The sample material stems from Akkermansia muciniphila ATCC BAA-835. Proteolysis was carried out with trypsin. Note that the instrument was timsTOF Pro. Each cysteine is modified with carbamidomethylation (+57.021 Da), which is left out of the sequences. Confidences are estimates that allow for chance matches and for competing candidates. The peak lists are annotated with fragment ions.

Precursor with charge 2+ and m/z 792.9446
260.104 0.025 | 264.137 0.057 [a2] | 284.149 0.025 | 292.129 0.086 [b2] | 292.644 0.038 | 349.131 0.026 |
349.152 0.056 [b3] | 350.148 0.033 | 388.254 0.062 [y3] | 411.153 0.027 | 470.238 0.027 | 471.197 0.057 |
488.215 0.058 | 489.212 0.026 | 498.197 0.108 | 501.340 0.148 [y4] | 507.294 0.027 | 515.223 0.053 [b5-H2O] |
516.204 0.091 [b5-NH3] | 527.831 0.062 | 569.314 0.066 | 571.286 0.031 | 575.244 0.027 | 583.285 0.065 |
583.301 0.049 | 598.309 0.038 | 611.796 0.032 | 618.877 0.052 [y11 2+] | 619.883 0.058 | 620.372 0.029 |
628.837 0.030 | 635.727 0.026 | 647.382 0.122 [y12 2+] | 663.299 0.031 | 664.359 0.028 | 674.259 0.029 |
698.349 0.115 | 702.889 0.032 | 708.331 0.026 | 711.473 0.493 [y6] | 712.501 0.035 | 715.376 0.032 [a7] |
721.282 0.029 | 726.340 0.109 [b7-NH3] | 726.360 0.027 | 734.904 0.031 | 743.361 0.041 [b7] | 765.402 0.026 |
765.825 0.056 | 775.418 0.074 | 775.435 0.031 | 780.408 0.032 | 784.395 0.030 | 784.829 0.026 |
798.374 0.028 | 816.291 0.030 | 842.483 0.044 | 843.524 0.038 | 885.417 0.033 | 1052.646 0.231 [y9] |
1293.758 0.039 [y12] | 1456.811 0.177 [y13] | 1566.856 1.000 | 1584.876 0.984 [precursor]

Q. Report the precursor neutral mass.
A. 1583.875 Da = 2 × (m/z − 1.00728).

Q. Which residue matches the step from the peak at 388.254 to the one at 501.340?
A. With a residue mass of 113.084, leucine or isoleucine (L/I) matches the gap of 113.086.

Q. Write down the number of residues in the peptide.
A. 14 residues.

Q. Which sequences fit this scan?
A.
1. QYGPSPLMPLLLQK (0.99)

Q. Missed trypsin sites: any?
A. Zero.

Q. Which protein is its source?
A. ATP-dependent nuclease subunit B-like protein (Amuc_1562, B2ULJ6), residues 722 to 735.